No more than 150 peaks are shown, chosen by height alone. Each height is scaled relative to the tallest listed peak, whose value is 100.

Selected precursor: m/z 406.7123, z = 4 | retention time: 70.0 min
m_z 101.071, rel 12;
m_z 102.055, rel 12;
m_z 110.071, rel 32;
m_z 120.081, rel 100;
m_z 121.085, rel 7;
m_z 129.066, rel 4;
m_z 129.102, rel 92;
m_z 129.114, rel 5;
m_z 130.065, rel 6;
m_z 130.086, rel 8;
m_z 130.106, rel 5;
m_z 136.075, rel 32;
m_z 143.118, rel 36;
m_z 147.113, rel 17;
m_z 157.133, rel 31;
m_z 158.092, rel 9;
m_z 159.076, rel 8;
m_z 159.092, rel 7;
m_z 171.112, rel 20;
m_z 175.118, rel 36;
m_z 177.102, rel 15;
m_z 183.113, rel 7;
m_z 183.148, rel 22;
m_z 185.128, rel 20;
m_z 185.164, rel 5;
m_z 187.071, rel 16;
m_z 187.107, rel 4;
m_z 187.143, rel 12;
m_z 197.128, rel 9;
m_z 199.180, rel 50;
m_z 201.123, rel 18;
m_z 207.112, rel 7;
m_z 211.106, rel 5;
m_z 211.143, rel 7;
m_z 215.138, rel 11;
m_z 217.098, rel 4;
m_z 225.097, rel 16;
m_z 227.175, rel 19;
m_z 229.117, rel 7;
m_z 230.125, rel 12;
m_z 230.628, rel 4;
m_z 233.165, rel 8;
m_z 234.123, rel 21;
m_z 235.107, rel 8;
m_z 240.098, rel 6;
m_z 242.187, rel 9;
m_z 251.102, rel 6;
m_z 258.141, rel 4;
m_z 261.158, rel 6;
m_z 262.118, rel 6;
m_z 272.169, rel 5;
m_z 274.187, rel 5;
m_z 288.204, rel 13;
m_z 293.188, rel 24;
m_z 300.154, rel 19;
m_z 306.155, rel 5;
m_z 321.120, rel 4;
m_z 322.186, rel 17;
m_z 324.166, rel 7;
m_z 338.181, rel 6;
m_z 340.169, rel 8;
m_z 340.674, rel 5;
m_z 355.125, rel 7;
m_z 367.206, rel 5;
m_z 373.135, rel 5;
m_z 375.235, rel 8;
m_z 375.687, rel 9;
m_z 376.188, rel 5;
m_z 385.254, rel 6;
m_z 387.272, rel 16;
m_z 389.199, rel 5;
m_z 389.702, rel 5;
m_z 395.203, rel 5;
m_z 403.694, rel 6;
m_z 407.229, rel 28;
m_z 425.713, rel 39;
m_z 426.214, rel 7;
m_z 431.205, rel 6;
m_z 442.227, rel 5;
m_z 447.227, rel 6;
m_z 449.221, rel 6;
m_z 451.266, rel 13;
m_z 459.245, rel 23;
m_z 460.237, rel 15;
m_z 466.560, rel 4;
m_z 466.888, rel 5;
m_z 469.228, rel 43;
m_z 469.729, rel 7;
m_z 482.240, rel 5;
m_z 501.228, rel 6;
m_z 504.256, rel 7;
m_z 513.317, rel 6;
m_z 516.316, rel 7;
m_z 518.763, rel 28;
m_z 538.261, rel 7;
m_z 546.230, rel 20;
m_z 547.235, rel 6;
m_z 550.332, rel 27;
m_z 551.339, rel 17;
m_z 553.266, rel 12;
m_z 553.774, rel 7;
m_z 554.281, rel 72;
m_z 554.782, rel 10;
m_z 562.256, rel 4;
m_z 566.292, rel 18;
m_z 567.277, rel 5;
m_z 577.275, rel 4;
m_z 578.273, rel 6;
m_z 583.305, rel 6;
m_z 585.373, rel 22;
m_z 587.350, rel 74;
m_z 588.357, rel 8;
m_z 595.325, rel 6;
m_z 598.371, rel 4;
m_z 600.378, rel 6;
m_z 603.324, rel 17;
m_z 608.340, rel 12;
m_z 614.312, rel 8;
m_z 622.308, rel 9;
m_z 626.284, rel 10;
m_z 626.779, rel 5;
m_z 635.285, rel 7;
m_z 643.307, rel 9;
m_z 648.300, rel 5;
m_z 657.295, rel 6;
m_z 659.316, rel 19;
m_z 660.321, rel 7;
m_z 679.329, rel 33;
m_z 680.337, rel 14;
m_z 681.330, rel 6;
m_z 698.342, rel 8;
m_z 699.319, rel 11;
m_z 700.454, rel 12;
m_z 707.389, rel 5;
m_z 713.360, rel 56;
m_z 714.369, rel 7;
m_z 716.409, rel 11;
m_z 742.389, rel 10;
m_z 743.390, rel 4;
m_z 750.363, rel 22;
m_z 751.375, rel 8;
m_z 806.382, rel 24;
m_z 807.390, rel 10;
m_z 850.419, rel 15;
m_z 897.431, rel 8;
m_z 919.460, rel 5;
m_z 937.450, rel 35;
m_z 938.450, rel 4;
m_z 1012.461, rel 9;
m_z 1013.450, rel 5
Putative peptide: LLKEQDFAGYHFR, 99%
Elemental formula: C76H110N20O20 | Monoisotopic mass: 1622.8205 Da | Precursor error: -0.3 ppm | Share of listed intensity explained: 27% | Bond coverage: 11 of 12 | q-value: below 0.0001 | Measured neutral mass: 1622.820 Da | Order not shown by the fragments: E4-Q5
Ions assigned: 101.07 immonium Q; 102.06 immonium E; 110.07 immonium H; 120.08 immonium F; 121.09 immonium F isotope; 129.11 immonium R; 136.08 immonium Y; 158.09 y1-NH3; 175.12 y1; 199.18 a2; 227.18 b2; 230.13 y3 2+; 230.63 y3 2+ isotope; 322.19 y2; 340.17 y5 2+; 340.67 y5 2+ isotope; 355.13 int EQD-H2O; 373.14 int EQD; 375.69 y6 2+; 376.19 y6 2+ isotope; 449.22 y7 2+; 459.25 y3; 466.56 y11 3+; 501.23 int KEQD; 504.26 y12 3+; 562.26 y9-NH3 2+; 622.31 y4; 626.28 y10-H2O 2+; 635.29 y10 2+; 643.31 b11-NH3 2+; 679.33 y5; 680.34 y5 isotope; 750.36 y6; 897.43 y7; 1012.46 y8
Apparently also in the isolation window: IGEIFIDM(ox)HK [z=3] - 147.11 y1; 171.11 b2; 300.15 b3; 431.21 y3; 546.23 y4; 659.32 y5; 806.38 y6

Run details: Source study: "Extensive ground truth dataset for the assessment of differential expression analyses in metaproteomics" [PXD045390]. The enzyme used for digestion was trypsin. Acquisition details: instrument Orbitrap Exploris 480, fragmentation HCD.